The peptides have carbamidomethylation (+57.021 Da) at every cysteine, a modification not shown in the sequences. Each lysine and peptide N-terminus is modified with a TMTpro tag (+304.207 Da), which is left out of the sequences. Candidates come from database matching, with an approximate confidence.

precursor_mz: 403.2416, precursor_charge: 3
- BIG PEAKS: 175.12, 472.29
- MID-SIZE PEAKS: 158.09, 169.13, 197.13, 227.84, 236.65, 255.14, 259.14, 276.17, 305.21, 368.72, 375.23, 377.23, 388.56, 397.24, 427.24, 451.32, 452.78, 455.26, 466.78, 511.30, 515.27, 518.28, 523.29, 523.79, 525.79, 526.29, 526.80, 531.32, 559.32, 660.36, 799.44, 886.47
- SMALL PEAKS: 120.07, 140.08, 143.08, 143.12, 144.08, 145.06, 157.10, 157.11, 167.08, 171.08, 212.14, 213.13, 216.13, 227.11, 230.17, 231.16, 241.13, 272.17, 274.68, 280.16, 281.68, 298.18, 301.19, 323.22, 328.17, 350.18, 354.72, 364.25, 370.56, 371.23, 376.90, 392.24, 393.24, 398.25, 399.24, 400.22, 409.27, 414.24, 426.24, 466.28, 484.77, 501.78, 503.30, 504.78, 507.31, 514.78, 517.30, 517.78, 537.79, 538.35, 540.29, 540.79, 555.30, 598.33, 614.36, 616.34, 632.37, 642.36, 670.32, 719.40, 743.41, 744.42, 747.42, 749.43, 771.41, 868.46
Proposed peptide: SRTSPVTR, 0.99
Modifications: only the fixed ones; Calculated monoisotopic mass: 1206.7005 Da; Precursor error: +2.0 ppm; Intensity explained: 46%; Bond coverage: 7 of 7; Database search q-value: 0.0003; Species: Homo sapiens; Observed mass: 1206.703 Da; Stretches of unproven order: none
Marked peaks: [(175.12, "y1"), (276.17, "y2"), (375.23, "y3"), (472.29, "y4"), (236.65, "y4++"), (559.32, "y5"), (280.16, "y5++"), (660.36, "y6"), (392.24, "b1"), (274.68, "b2++"), (368.72, "b4++"), (466.78, "b6++"), (517.30, "b7++"), (157.11, "y1-H2O"), (158.09, "y1-NH3"), (259.14, "y2-NH3"), (455.26, "y4-NH3"), (642.36, "y6-H2O"), (799.44, "y7-NH3"), (400.22, "y7-NH3++"), (531.32, "b2-NH3"), (632.37, "b3-NH3"), (719.40, "b4-NH3"), (364.25, "a1"), (397.24, "parent-H2O+++"), (169.13, "internal-PV-CO"), (197.13, "internal-PV"), (298.18, "internal-PVT"), (305.21, "whole tag")]

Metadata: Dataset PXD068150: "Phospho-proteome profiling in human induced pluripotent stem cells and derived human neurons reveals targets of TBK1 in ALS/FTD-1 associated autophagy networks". The sample was taken from Homo sapiens. Conditions of this sample: method: TMTpro 18-plex, Orbitrap HCD MS2. The digesting enzyme was trypsin. Which fragmentation method? HCD.